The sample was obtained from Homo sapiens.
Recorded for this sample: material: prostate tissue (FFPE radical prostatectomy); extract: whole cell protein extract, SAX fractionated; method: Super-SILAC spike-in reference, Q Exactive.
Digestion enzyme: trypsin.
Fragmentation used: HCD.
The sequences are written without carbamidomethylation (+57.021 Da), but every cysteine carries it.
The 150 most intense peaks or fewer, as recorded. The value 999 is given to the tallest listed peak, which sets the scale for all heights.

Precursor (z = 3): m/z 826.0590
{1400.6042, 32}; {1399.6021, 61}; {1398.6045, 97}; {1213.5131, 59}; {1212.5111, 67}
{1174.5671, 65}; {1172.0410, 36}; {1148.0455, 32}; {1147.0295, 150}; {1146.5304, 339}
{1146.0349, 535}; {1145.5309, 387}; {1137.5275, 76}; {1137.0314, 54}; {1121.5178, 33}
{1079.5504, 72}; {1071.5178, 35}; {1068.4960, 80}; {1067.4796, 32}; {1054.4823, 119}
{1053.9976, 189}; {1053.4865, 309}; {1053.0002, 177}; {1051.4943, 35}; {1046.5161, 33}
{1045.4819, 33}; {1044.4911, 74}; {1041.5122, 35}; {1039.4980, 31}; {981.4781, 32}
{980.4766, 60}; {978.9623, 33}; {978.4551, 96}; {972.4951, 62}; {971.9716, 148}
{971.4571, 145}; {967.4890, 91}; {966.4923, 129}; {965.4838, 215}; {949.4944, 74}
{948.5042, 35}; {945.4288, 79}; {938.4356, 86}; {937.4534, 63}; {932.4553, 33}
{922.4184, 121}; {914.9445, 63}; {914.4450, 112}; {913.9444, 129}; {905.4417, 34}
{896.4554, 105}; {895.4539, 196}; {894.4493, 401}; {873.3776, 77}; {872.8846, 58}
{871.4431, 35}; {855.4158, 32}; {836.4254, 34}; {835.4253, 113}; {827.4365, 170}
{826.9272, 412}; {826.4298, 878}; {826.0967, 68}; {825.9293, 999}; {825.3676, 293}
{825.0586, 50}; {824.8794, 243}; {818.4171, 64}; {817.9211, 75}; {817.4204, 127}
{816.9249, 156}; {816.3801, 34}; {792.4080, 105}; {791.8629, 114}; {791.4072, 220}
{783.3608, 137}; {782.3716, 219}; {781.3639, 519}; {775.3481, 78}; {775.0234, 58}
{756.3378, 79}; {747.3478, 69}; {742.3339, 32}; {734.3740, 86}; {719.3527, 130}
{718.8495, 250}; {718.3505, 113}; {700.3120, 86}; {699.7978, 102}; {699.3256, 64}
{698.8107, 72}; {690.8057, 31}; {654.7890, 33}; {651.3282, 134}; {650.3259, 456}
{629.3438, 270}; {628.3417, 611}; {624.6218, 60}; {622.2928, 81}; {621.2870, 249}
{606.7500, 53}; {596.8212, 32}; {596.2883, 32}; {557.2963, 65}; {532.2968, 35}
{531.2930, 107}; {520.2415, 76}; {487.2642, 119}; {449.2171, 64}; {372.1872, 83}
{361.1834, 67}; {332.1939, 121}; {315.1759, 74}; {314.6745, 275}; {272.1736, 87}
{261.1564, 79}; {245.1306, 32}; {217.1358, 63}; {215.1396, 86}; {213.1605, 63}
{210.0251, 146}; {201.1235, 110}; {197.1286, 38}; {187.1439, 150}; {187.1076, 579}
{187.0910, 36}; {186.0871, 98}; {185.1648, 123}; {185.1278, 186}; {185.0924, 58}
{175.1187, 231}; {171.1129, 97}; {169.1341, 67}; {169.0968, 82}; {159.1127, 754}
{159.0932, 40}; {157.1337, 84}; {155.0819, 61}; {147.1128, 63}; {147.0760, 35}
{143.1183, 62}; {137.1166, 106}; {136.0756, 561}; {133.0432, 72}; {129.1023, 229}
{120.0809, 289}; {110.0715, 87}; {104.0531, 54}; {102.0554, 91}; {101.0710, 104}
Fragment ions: 175.12 [y_1+ +R], 272.17 [y_2+ +P], 487.26 [y_4+ +NT], 650.33 [y_5+ +Y], 781.36 [y_6+ +M], 894.45 [y_7+ +L], 965.48 [y_8+ +A], 913.94 [y_16++], 971.46 [y_17++ +D], 1053.00 [y_18++ +Y], 1145.53 [y_20++ +GQ], 187.11 [b_2+ +SV], 372.19 [b_4+ +GQ], 1398.60 [b_13+], 699.80 [b_13++], 756.34 [b_14++ +L], 791.86 [b_15++ +A], 905.44 [y_16-NH3++], 169.10 [b_2-H2O+], 159.11 [a_2+], 157.13 [int. LA-CO], 185.13 [int. LA], 186.09 [int. GQ], 217.14 [int. LM-CO], 245.13 [int. LM], 101.07 [imm Q], 102.06 [imm E], 104.05 [imm M], 120.08 [imm F], 136.08 [imm Y], 651.33 [y_5+ isotope], 782.37 [y_6+ isotope], 895.45 [y_7+ isotope], 896.46 [y_7+ 2nd isotope], 914.45 [y_16++ isotope], 914.94 [y_16++ 2nd isotope], 966.49 [y_8+ isotope], 967.49 [y_8+ 2nd isotope], 1146.03 [y_20++ isotope], 1146.53 [y_20++ 2nd isotope], 1147.03 [y_20++ 3rd isotope], 1399.60 [b_13+ isotope], 1400.60 [b_13+ 2nd isotope]
Ranking:
#1 SVGQYDN(+0.98)RGSFGELALMYNTPR (0.99)
Formula: C107H162N30O36S; Error: +2.5 ppm; Intensity explained: 42%; Bonds covered: 12 of 21; Protein: cAMP-dependent protein kinase type II-alpha regulatory subunit (PRKAR2A, P13861); Species: Homo sapiens; Precursor neutral mass: 2475.155 Da; Stretches of unproven order: S1-V2, G3-Q4, N7-E13, N19-T20